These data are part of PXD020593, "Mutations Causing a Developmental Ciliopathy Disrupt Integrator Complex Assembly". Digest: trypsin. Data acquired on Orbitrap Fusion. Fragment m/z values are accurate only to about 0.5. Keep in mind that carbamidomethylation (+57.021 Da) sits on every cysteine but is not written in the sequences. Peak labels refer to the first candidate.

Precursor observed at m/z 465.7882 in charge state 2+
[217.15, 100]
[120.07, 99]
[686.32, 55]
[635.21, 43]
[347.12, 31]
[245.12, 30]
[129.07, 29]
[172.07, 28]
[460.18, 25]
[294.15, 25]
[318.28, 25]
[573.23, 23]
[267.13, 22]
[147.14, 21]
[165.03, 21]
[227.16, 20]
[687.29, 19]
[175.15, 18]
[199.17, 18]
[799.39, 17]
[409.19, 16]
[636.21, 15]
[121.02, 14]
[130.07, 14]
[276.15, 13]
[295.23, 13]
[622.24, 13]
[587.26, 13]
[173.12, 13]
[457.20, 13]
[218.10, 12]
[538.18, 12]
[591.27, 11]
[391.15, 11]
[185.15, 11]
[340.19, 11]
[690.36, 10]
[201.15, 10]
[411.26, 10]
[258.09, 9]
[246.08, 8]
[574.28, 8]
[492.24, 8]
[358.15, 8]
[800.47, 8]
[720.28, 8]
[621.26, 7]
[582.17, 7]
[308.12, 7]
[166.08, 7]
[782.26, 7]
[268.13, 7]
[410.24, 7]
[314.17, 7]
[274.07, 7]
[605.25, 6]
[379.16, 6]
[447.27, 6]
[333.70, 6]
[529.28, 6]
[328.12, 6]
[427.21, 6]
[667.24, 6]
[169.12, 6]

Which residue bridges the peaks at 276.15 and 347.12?
Gap of 70.97 observed, consistent with residue mass 71.04 for alanine (A).

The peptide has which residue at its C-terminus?
K = lysine.

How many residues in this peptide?
Number of residues: 8.

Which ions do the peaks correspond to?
{"y1-H2O": 129.07, "y1": 147.14, "a2": 217.15, "b2-H2O": 227.16, "b2": 245.12, "y2-H2O": 258.09, "y2": 276.15, "b3-H2O": 340.19, "y3": 347.12, "b3": 358.15, "y4": 460.18, "y5": 573.23, "y5 13C": 574.28, "y6": 686.32, "y6 13C": 687.29, "y7": 799.39, "y7 13C": 800.47}

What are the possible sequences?
1. MLLLIAEK | very high

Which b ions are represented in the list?
b2 and b3.